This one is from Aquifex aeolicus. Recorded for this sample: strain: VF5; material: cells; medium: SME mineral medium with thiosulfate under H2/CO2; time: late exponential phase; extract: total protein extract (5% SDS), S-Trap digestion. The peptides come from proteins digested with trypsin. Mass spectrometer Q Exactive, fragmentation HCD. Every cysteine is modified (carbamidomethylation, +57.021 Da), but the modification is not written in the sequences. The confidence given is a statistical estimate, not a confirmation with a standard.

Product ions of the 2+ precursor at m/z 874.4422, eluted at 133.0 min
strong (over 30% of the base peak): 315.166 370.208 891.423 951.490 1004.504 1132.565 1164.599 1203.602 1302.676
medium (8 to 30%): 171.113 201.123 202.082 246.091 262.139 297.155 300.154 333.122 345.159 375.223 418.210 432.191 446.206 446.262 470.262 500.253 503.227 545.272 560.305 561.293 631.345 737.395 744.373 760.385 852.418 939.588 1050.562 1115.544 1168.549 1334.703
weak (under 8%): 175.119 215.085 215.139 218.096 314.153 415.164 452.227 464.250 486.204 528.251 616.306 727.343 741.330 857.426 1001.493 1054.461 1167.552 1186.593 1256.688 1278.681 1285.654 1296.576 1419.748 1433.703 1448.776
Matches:
  ISNMVAQLMEANALDK	99%
Chemical formula: C73H126N20O25S2
Calculated monoisotopic mass: 1746.8644 Da
Mass error: +3.1 ppm
Intensity explained: 71%
Backbone bonds with an ion: 13 of 15
Termini: one end was not made by the enzyme
Explained peaks: y11 1203.602, b3 315.166, y8 891.423, y9 1004.504, y12 1302.676, y10 1132.565, int ANAL 370.208, b4 446.206, y7 760.385, int SNMV 432.191, y6 631.345, int SNM 333.122, int ALD 300.154, int VA 171.113, y10-NH3 1115.544, y5 560.305, b3-H2O 297.155, y2 262.139, b5 545.272, a4 418.210, int SN 202.082, int NMV 345.159, y4 446.262, int NM 246.091, b7 744.373, y3 375.223, b2 201.123, b6 616.306, y13 1433.703, b7-NH3 727.343, b5-NH3 528.251, int NM-CO 218.096, y11-NH3 1186.593, y12-NH3 1285.654